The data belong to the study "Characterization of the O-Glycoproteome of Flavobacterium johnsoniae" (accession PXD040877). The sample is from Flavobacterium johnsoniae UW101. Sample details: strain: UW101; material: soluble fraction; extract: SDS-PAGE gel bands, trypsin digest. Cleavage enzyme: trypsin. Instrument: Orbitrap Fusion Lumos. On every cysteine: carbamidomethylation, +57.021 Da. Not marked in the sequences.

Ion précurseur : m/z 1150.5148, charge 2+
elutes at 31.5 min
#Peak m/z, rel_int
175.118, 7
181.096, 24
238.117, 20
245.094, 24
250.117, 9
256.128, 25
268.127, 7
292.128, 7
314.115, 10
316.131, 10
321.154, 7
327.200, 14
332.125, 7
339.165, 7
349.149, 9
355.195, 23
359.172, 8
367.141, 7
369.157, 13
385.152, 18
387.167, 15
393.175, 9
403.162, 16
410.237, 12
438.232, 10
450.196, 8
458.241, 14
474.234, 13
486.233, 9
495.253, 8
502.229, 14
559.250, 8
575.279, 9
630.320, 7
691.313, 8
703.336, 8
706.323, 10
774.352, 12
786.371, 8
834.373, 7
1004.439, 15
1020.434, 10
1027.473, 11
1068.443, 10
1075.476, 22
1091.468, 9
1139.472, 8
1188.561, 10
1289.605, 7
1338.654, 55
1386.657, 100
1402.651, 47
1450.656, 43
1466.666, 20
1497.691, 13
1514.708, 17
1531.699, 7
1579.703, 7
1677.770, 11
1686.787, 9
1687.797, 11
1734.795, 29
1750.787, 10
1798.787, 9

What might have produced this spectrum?
* M(ox)PSAVGYQPTLATEM(ox)GAMQER	95%

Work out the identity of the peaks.
175.12 y(1), 181.10 b(2)-CH4SO, 245.09 b(2), 268.13 b(3)-CH4SO, 314.12 b(3)-H2O, 332.13 b(3), 339.17 b(4)-CH4SO, 385.15 b(4)-H2O, 403.16 b(4), 438.23 b(5)-CH4SO, 474.23 a(5), 495.25 b(6)-CH4SO, 502.23 b(5), 559.25 b(6), 691.31 y(6), 774.35 y(7)-CH4SO, 786.37 b(8)-CH4SO, 1004.44 y(9)-CH4SO, 1068.44 y(9), 1075.48 y(10)-CH4SO, 1139.47 y(10), 1188.56 y(11)-CH4SO, 1289.61 y(12)-CH4SO, 1386.66 y(13)-CH4SO, 1450.66 y(13), 1514.71 y(14)-CH4SO, 1677.77 y(15)-CH4SO, 1734.80 y(16)-CH4SO, 1798.79 y(16)

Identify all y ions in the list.
y1, y6, y9, y10, y13 and y16.

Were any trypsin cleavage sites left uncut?
No, none.

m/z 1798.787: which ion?
The peak at m/z 1798.787 is y(16): the last 16 residues (GYQPTLATEMGAMQER), charge 1+.